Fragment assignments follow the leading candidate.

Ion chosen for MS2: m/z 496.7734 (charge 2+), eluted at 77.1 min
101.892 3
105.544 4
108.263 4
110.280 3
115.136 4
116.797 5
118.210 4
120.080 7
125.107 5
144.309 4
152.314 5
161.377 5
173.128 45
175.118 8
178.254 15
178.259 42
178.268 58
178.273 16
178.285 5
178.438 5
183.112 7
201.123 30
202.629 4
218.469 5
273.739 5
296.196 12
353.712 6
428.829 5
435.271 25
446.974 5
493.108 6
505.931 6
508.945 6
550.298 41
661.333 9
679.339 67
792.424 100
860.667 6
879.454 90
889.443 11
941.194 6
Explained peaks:
y1: 175.118
y3: 435.271
y4: 550.298
y5: 679.339
y6: 792.424
y7: 879.454
b2: 201.123
y5-H2O: 661.333
b2-H2O: 183.112
b3-H2O: 296.196
a2: 173.128
Imm-F: 120.080
Leading candidate: LSLEDLFR
Posterior probability: 99%
Competing matches: none in contention
Modifications: none; Elemental formula: C45H73N11O14; Monoisotopic mass: 991.5338 Da; Matched intensity: 63%; Protein match: Dipeptidyl peptidase like 10 (DPP10, A0A2I3N9R2); Precursor neutral mass: 991.532 Da

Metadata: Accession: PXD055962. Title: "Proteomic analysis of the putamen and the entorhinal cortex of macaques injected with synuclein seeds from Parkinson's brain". Experimental condition: organism: Papio (baboon). The protease here was trypsin. Instrument = Orbitrap Fusion Lumos; fragmentation = HCD.